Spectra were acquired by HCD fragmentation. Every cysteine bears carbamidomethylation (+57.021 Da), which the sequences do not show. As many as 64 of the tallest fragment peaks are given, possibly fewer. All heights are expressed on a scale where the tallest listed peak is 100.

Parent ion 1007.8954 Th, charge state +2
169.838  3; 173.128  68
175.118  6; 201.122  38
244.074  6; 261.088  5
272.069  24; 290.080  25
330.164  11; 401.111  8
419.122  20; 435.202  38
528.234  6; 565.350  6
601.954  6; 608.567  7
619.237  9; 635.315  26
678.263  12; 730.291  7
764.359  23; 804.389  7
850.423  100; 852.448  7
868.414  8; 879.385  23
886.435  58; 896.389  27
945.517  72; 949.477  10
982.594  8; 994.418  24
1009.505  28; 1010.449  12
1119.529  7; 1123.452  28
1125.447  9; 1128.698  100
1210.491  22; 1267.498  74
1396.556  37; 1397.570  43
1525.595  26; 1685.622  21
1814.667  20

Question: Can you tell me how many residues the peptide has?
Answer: The peptide is 17 residues long.

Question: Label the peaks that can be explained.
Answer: 435.20 y3 +REM, 635.32 y5 +SL, 764.36 y6 +E, 879.39 y7 +D, 994.42 y8 +D, 1123.45 y9 +E, 1210.49 y10 +S, 1267.50 y11 +G, 1396.56 y12 +E, 1525.60 y13 +E, 1685.62 y14 +C, 1814.67 y15 +E, 201.12 b2 +TV, 330.16 b3 +E, 619.24 b5 +CE, 261.09 y2-18, 173.13 a2, 272.07 int EC-18, 290.08 int EC, 401.11 int ECE-18, 419.12 int ECE, 1397.57 y12 isotope

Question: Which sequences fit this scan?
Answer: TVECEEGSEDDESLREM
P(correct): 99%

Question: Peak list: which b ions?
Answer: b2, b3 and b5.